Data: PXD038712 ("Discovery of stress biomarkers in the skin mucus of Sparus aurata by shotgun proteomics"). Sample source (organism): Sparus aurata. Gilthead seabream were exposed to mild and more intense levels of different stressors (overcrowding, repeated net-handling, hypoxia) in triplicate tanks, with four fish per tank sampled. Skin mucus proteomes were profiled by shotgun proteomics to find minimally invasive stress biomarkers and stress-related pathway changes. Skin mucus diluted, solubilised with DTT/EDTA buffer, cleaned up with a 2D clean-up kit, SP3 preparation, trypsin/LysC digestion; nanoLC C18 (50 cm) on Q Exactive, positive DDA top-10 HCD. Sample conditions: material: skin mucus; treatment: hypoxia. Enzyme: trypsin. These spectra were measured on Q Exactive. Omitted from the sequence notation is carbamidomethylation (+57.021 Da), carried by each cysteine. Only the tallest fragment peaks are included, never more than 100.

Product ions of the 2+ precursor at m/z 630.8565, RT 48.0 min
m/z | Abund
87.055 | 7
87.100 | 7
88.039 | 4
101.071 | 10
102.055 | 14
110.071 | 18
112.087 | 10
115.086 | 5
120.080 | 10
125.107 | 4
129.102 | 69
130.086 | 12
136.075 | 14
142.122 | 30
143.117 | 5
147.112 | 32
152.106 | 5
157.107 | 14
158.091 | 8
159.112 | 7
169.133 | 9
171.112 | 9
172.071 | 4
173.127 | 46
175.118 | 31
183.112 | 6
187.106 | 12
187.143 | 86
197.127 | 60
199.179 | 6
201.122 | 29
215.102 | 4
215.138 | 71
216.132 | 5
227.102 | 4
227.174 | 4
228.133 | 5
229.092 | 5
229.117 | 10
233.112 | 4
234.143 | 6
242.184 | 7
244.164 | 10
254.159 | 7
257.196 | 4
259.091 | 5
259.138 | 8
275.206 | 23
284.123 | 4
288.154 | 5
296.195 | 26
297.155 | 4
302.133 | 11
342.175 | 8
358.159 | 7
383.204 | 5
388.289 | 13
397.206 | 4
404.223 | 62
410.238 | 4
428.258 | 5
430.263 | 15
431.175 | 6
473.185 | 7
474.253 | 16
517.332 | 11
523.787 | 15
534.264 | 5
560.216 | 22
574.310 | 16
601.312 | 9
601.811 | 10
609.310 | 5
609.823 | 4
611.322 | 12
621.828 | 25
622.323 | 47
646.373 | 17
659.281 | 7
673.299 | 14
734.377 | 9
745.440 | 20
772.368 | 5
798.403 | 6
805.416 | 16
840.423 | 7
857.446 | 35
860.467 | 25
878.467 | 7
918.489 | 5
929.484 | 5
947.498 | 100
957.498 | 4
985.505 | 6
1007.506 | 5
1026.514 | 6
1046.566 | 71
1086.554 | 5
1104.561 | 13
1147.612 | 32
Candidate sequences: {"ITVSDVEEIKK": 0.99}
Theoretical neutral mass: 1259.6973 Da
Error: +0.9 ppm
Share of listed intensity explained: 58%
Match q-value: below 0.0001
Protein match: Inositol-1-monophosphatase (LOC115570187, A0A671WEN1)
Taxon: Sparus aurata
Neutral mass: 1259.698 Da
Order taken from the database: none
Ions assigned:
imm(D) 88.04
imm(E) 102.06
y1-H2O 129.10
y1-NH3 130.09
y1 147.11
int(VS-CO) 159.11
int(TV-CO) 173.13
int(TV-H2O) 183.11
int(VS) 187.11
a2 187.14
b2-H2O 197.13
int(TV) 201.12
int(DV) 215.10
b2 215.14
int(VE) 229.12
int(IK) 242.18
y2-H2O 257.20
int(EE) 259.09
y2 275.21
int(VSD-H2O) 284.12
int(TVS) 288.15
b3-H2O 296.20
int(VSD) 302.13
int(VEE) 358.16
y3 388.29
int(SDVE) 431.18
int(DVEE) 473.19
y8 2+ 474.25
y4 517.33
y9 2+ 523.79
y10 2+ 574.31
y5 646.37
y6 745.44
y7 860.47
y8-H2O 929.48
y8 947.50
y9 1046.57
y10 1147.61